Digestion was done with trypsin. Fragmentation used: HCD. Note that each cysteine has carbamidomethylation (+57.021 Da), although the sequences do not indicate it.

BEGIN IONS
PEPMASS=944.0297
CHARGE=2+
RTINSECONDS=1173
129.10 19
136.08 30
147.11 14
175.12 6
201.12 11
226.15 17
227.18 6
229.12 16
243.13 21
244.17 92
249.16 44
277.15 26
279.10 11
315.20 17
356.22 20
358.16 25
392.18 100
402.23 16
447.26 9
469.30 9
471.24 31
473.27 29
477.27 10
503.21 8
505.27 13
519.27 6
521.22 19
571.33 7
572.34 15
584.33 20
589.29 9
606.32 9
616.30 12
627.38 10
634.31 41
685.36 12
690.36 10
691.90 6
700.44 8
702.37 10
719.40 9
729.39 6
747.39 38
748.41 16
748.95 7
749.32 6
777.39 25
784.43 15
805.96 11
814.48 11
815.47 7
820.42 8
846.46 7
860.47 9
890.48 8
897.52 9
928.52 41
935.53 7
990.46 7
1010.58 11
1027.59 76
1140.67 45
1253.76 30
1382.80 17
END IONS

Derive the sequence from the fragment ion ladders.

Precursor: m/z 944.0297; charge: 2+; neutral mass: 1886.045 Da.

y-ion ladder, read starting at the C-terminus, from H2O plus a proton (19.018):
y1 147.11: +128.09 = K
y2 244.17: +97.06 = P
y3 315.20: +71.03 = A
y4 402.23: +87.03 = S
y5 473.27: +71.04 = A
y6 572.34: +99.07 = V
y7 700.44: +128.10 = K
y8 814.48: +114.04 = N
y9 928.52: +114.04 = N
y10 1027.59: +99.07 = V
y11 1140.67: +113.08 = L/I
y12 1253.76: +113.09 = L/I
y13 1382.80: +129.04 = E
MH+ - last y ion: 504.25 = an unassigned stretch

b ladder, read from the N-terminal end, beginning with a proton (1.007):
b2 277.15: +276.14 = a gap that may be L/I + Y (this step gives no order)
b3 392.18: +115.03 = D
b4 505.27: +113.09 = L/I
b5 634.31: +129.04 = E
b6 747.39: +113.08 = L/I
b7 860.47: +113.08 = L/I

Partial sequence: <gap 276.14>DLELLVNNKVASAPK. Read L as L or I.

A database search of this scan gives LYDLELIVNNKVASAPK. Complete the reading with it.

LY accounts for the 276.14 gap (calc. 276.147).
The peptide's calculated mass is 1886.051 Da.

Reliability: 0.99
Peak assignments:
| m/z | ion |
|---|---|
| 129.10 | y(1)-H2O |
| 136.08 | immonium Y |
| 147.11 | y(1) |
| 201.12 | int(DL-CO) |
| 226.15 | y(2)-H2O |
| 227.18 | int(LI) |
| 229.12 | int(DL) |
| 243.13 | int(LE) |
| 244.17 | y(2) |
| 249.16 | a(2) |
| 277.15 | b(2) |
| 279.10 | int(YD) |
| 315.20 | y(3) |
| 356.22 | int(LEL) |
| 358.16 | int(DLE) |
| 392.18 | b(3) |
| 402.23 | y(4) |
| 469.30 | int(LELI) |
| 471.24 | int(DLEL) |
| 473.27 | y(5) |
| 477.27 | a(4) |
| 505.27 | b(4) |
| 521.22 | int(YDLE) |
| 572.34 | y(6) |
| 606.32 | a(5) |
| 616.30 | b(5)-H2O |
| 627.38 | y(12)++ |
| 634.31 | b(5) |
| 691.90 | y(13)++ |
| 700.44 | y(7) |
| 719.40 | a(6) |
| 729.39 | b(6)-H2O |
| 747.39 | b(6) |
| 805.96 | y(15)++ |
| 814.48 | y(8) |
| 860.47 | b(7) |
| 928.52 | y(9) |
| 1027.59 | y(10) |
| 1140.67 | y(11) |
| 1253.76 | y(12) |
| 1382.80 | y(13) |